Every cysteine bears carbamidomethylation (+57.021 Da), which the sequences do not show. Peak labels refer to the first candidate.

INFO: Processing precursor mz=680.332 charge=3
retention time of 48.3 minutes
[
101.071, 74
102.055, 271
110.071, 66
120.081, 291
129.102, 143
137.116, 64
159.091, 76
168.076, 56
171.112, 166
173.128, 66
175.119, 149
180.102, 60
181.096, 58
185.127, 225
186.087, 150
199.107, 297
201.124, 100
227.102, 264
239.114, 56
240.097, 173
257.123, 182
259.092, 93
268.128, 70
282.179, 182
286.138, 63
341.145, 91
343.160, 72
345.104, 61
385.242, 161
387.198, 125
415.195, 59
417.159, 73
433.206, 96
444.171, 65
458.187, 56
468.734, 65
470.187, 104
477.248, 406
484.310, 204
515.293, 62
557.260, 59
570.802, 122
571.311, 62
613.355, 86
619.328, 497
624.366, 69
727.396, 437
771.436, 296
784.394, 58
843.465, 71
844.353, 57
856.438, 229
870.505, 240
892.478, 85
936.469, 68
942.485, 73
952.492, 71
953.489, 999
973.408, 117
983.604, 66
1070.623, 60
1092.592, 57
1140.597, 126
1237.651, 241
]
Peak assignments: 102.055 = imm E | 129.102 = a2 | 185.127 = y1 | 286.138 = int GDL | 341.145 = int PEN | 343.160 = int NEV | 345.104 = int GDGD | 385.242 = y3 | 417.159 = int SAEE | 444.171 = b5 | 468.734 = y8-NH3++ | 470.187 = int PENE | 477.248 = y8++ | 484.310 = y4 | 557.260 = b6 | 613.355 = y5 | 727.396 = y6 | 856.438 = y7 | 936.469 = y8-NH3 | 953.489 = y8 | 973.408 = b10
First choice: VGDGDLSAEEIPENEVSLR(+10.01)
How sure: very high, 99%
Other possibilities: none close
Elemental formula: C78[13C]6H137N19[15N]4O35
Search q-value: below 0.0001
Protein: Ribosomal RNA processing protein 1 homolog B (RRP1B, Q14684)
Position in protein: 239-257
Measured neutral mass: 2037.974 Da
Order taken from the database: V1-D5, S7-E10, S17-L18

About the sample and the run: The sample analysed here came from Homo sapiens. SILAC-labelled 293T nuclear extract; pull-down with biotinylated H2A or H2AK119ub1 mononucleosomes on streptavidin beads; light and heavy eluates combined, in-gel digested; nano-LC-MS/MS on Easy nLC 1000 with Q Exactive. Recorded for this sample: strain: HEK293T; material: nuclear extract pull-down; extract: mononucleosome pull-down, in-gel digest; bait: H2AK119ub1 mononucleosome and unmodified H2A mononucleosome mixed. The peptides result from digestion with trypsin. The measurements used Q Exactive as the mass spectrometer and HCD for fragmentation.